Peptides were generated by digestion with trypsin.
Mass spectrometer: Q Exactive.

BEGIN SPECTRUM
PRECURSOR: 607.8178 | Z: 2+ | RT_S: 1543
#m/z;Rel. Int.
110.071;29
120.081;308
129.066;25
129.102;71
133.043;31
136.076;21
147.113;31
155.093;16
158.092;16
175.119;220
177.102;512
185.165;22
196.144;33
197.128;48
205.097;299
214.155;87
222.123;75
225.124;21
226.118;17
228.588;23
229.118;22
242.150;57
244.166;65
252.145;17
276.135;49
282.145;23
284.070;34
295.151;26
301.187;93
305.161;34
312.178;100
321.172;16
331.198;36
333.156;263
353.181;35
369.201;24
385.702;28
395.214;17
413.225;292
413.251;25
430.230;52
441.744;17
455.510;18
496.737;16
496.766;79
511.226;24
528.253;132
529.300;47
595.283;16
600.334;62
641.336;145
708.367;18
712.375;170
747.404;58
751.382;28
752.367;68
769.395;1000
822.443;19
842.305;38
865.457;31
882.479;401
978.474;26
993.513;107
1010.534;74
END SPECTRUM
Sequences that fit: {"GFQLGALDTHR": "99%"}
Mods: none; Chemical formula: C53H83N17O16; Error: +0.6 ppm; Matched intensity: 80%; Cleavages seen: 9 of 10; Precursor neutral mass: 1213.621 Da
Fragment ions: 769.395 [y7], 177.102 [a2], 882.479 [y8], 120.081 [Imm-F], 205.097 [b2], 413.225 [y3], 333.156 [b3], 175.119 [y1], 712.375 [y6], 641.336 [y5], 528.253 [y4], 993.513 [y9-NH3], 312.178 [y2], 214.155 [QL-CO internal], 496.766 [y9-H2O++], 1010.534 [y9], 752.367 [y7-NH3], 242.150 [QL internal], 276.135 [FQ internal], 305.161 [a3], 865.457 [y8-NH3], 110.071 [Imm-H], 751.382 [y7-H2O], 295.151 [y2-NH3], 129.066 [GA internal], 511.226 [y4-NH3], 229.118 [LD internal], 395.214 [y3-H2O], 441.744 [y8++], 158.092 [y1-NH3], 321.172 [y5++]